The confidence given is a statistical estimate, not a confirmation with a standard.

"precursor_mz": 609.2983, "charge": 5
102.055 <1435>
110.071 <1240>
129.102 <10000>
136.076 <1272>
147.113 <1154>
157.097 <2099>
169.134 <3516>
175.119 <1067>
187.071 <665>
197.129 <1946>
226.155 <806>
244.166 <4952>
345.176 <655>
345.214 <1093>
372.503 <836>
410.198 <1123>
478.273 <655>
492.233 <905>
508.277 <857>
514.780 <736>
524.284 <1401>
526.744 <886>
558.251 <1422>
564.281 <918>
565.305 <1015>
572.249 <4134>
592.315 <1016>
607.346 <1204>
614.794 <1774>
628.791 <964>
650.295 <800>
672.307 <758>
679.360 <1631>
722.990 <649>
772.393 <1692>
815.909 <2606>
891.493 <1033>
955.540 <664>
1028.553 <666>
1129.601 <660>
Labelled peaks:
y1 +K 147.113
y2 +P 244.166
y3 +T 345.214
y4 +Y 508.277
y5 +V 607.346
y8 +NGI 891.493
y9 +H 1028.553
y9++ 514.780
y10 +T 1129.601
y10++ 565.305
y12++ +DI 679.360
y14++ +GE 772.393
y15++ +S 815.909
b2 +GV 157.097
b11++ 650.295
b18+++ 672.307
a2 129.102
a3 226.155
int. VP-CO 169.134
int. GE 187.071
int. VP 197.129
imm. E 102.055
imm. H 110.071
imm. Y 136.076
What it could be:
1) GVPVYKDHENC[+57.0215]ISGEDITHNGIVYTPK: 0.99
Precursor error: -0.1 ppm; Intensity explained: 70%; Bonds covered: 13 of 26; From protein: Pregnancy zone protein (Pzp, Q61838); Location: 632-658; Order not shown by the fragments: G1-V2, P3-C11, G14-E15, D16-I17, N20-I22

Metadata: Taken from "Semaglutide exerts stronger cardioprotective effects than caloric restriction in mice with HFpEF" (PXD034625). Source organism: Mus musculus. Experimental condition: material: blood plasma. Cleaved with trypsin. Note that fragmentation was by HCD.